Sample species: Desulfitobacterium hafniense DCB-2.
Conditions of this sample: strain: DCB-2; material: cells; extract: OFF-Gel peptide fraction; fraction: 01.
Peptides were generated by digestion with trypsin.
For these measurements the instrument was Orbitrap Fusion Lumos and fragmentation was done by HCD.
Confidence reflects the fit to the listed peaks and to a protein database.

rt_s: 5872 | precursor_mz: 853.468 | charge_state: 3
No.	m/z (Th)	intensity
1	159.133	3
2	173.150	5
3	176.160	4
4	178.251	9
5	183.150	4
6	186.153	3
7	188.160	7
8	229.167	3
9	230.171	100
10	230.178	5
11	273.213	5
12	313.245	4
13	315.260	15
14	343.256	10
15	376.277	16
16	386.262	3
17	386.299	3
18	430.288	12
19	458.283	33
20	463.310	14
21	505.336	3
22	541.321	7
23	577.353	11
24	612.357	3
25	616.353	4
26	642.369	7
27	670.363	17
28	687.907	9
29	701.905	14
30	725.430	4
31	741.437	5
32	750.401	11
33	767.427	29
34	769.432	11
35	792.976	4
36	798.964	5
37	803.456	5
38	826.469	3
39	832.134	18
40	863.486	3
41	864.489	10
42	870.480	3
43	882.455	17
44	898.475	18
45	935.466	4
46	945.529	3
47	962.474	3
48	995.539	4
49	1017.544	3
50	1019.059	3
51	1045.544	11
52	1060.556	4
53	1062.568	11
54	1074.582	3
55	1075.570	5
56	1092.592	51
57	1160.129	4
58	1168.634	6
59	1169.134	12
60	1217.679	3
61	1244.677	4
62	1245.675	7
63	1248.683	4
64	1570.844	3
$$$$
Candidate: [TMT6plex]-LDM[Oxidation]EVEFK[TMT6plex]PIDW[Trp->Kynurenin]NSK[TMT6plex] (fairly high, 90%)
Mods: a TMT 6/10/11-plex tag on the N-terminus, oxidation on M3, a TMT 6/10/11-plex tag on K8, oxidation to kynurenine on W12 and a TMT 6/10/11-plex tag on K15; Elemental formula: C107[13C]12H187N22[15N]3O34S; Matched intensity: 68%; Bond coverage: 12 of 14; Observed mass: 2557.382 Da; Residues the ladder does not order: M3-V5
Interpreted peaks: cleaved tag at 230.171 | a1 at 315.260 | b1 at 343.256 | y1 at 376.277 | a2 at 430.288 | b2 at 458.283 | y2 at 463.310 | b3-CH4SO at 541.321 | y3 at 577.353 | b4-CH4SO at 670.363 | y8++ at 725.430 | y4-NH3 at 750.401 | y4 at 767.427 | b5-CH4SO at 769.432 | y9++ at 798.964 | precursor-CH4SO+++ at 832.134 | y10++ at 863.486 | y5 at 882.455 | b6-CH4SO at 898.475 | b6 at 962.474 | y6 at 995.539 | b7-CH4SO at 1045.544 | y7-H2O at 1074.582 | y7-NH3 at 1075.570 | y7 at 1092.592